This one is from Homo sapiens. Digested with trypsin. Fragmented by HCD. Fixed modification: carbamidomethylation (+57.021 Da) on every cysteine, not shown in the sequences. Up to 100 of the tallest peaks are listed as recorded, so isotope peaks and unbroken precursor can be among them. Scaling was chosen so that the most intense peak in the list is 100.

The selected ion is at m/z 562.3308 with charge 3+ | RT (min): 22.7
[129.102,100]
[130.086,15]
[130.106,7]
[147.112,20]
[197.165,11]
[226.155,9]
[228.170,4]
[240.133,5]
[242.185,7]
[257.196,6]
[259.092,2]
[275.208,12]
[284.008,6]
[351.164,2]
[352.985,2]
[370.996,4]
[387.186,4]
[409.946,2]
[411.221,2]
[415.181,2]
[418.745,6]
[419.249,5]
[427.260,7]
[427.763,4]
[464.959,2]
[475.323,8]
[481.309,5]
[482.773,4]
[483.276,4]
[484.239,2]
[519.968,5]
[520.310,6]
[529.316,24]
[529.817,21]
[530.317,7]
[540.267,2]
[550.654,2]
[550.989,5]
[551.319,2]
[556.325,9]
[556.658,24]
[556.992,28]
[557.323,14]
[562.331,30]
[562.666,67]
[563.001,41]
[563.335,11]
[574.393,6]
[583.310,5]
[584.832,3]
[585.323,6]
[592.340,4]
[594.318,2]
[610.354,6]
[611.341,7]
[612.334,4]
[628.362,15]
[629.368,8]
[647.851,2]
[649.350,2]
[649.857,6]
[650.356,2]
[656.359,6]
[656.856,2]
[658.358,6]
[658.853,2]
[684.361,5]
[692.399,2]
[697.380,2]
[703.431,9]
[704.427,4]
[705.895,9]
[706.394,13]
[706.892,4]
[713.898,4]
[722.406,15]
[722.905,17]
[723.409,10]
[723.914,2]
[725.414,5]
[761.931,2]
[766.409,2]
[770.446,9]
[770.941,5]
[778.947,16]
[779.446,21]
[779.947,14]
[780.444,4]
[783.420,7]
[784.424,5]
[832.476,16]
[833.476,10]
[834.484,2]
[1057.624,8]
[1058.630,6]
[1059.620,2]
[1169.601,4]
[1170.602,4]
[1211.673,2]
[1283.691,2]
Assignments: 129.10 y1-H2O | 130.09 y1-NH3 | 130.11 y1-H2O isotope | 147.11 y1 | 226.16 int(PK) | 228.17 int(VK) | 242.19 b2 | 257.20 y2-H2O | 259.09 int(EE) | 275.21 y2 | 387.19 int(KEE) | 418.75 b7-NH3++ | 419.25 b7-NH3++ isotope | 427.26 b7++ | 427.76 b7++ isotope | 475.32 y4 | 481.31 b4-H2O | 482.77 b8-H2O++ | 483.28 b8-H2O++ isotope | 484.24 int(KEEP) | 520.31 y9-H2O++ | 529.32 y9++ | 529.82 y9++ isotope | 530.32 y9++ 2nd isotope | 556.33 prec-H2O+++ | 556.66 prec-NH3+++ | 556.99 prec-NH3+++ isotope | 557.32 prec-NH3+++ 2nd isotope | 562.33 prec+++ | 574.39 y5 | 583.31 int(PKEEV) | 584.83 y10-H2O++ | 585.32 y10-NH3++ | 610.35 b5-H2O | 611.34 b5-NH3 | 628.36 b5 | 629.37 b5 isotope | 647.85 b11-NH3++ | 649.35 y11-H2O++ | 656.36 b11++ | 656.86 b11++ isotope | 658.36 y11++ | 697.38 b12-NH3++ | 703.43 y6 | 705.90 b12++ | 706.39 b12++ isotope | 706.89 b12++ 2nd isotope | 713.90 y12-NH3++ | 722.41 y12++ | 722.91 y12++ isotope | 723.41 y12++ 2nd isotope | 723.91 y12++ 3rd isotope | 725.41 b6 | 778.95 y13++ | 779.45 y13++ isotope | 779.95 y13++ 2nd isotope | 780.44 y13++ 3rd isotope | 832.48 y7 | 833.48 y7 isotope | 834.48 y7 2nd isotope | 1057.62 y9 | 1058.63 y9 isotope
Assignment: KIKEEPKEEVTVKK, 0.99
Modified residues: none
Calculated mass: 1683.9771 Da
Explained intensity: 72%
Organism: Homo sapiens
Order not fixed by the main ion series: none